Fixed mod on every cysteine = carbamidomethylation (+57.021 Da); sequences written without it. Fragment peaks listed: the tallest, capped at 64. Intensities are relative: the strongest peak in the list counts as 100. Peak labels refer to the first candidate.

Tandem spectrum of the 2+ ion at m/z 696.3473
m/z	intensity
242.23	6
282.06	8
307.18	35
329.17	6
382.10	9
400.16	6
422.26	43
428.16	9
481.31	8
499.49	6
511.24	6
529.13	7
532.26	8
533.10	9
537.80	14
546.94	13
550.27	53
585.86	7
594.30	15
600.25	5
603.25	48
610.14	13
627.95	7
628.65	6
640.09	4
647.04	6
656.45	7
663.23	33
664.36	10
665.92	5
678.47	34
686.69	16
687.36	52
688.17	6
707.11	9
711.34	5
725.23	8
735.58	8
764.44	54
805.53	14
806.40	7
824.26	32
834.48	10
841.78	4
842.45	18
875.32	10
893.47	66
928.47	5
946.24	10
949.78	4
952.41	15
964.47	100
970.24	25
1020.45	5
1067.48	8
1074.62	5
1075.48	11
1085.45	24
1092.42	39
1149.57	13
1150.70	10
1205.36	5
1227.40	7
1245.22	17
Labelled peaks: 307.18 = y2 +CK, 422.26 = y3 +D, 550.27 = y4 +Q, 663.23 = y5 +L, 764.44 = y6 +T, 893.47 = y7 +E, 964.47 = y8 +A, 1092.42 = y9 +Q, 546.94 = y9(2+), 603.25 = y10(2+) +I, 647.04 = y11(2+) +S, 428.16 = b4, 499.49 = b5 +A, 842.45 = b8 +ETL, 1085.45 = b10 +QD, 532.26 = y4-H2O, 533.10 = y4-NH3, 875.32 = y7-H2O, 1074.62 = y9-H2O, 1075.48 = y9-NH3, 537.80 = y9-H2O(2+), 594.30 = y10-H2O(2+), 282.06 = b3-H2O, 481.31 = b5-H2O, 711.34 = b7-H2O, 952.41 = b9-H2O, 1067.48 = b10-H2O, 400.16 = a4, 600.25 = a6, 687.36 = parent-H2O(2+), 664.36 = y5 13C
Potential peptides:
  VSIQAETLQDCK, probability 99%
Formula: C57H98N16O22S; Calculated mass: 1390.6762 Da; Error: +2.7 ppm; Explained intensity: 69%; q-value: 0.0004; Source protein: Putative efflux system component YknX (yknX, A0A136WEF7); Residues: 186-197; Measured neutral mass: 1390.680 Da; Residues whose order the peaks leave open: C11-K12

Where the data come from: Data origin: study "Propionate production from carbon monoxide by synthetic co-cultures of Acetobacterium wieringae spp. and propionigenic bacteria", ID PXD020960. The study's record names Acetobacterium wieringae and Anaerotignum neopropionicum DSM 3847. The study asks how a synthetic co-culture of the carboxydotrophic acetogen Acetobacterium wieringae strain JM and the propionigenic Anaerotignum neopropionicum converts carbon monoxide into propionate. Co-cultures grown on CO with acetate were sampled for proteomics at the acetogenic phase (day 4) and at later propionigenic phases (days 11 and 15); gel lanes were cut into slices and measured separately. Sample conditions: strain: Acetobacterium wieringae strain JM + Anaerotignum neopropionicum DSM 3847; material: cell pellet; treatment: carbon monoxide with 20 mM acetate; medium: basal medium with 1 mM formate, 0.1 g/L yeast extract, 20 mM acetate, CO/N2/CO2 (50:30:20) headspace; time: day 15; extract: SDS lysate, in-gel trypsin digest; fraction: gel slice 2. Proteolytic enzyme: trypsin. Which instrument and fragmentation? LTQ Orbitrap and CID. Fragment masses are of low resolution, good to about 0.5 m/z.